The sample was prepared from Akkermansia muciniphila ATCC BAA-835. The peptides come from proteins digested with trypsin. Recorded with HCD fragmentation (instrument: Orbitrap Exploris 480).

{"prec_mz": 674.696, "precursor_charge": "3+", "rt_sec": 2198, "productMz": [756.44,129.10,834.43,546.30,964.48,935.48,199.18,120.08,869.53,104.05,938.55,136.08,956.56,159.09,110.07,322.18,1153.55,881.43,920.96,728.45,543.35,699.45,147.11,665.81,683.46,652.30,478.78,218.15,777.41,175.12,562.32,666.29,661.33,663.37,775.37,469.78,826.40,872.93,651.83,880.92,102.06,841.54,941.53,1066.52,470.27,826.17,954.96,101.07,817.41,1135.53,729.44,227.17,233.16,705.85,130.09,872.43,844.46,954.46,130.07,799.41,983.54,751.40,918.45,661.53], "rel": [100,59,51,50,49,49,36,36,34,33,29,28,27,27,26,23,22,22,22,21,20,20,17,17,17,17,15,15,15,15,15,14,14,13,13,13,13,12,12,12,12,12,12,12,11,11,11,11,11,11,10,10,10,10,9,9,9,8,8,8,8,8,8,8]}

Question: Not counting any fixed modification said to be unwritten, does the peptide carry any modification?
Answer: The answer is no.

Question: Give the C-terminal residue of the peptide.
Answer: K (lysine).

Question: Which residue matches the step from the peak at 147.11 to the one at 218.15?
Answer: The gap equals 71.04 and corresponds to alanine (A), which has a residue mass of 71.04.

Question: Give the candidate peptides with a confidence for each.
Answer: RFELPIISMTGNTGSSLAK (firm)

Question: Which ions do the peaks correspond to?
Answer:
  147.11 y1
  218.15 y2
  562.32 y6
  663.37 y7
  777.41 y8
  834.43 y9
  935.48 y10
  1066.52 y11
  1153.55 y12
  546.30 b4
  322.18 b5^2+
  756.44 b6
  869.53 b7
  956.56 b8
  478.78 b8^2+
  129.10 y1-18
  130.09 y1-17
  918.45 y10-17
  1135.53 y12-18
  938.55 b8-18
  469.78 b8-18^2+
  470.27 b8-17^2+
  199.18 internal-II-28
  227.17 internal-II
  102.06 imm. E
  104.05 imm. M
  120.08 imm. F

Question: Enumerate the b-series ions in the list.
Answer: b4, b5, b6, b7 and b8.

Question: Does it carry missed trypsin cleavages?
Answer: 1 missed: after R1.

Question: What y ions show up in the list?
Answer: y1, y2, y6, y7, y8, y9, y10, y11 and y12.

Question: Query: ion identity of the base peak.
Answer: m/z 756.44, ion b6, the first 6 residues (RFELPI), charge 1+.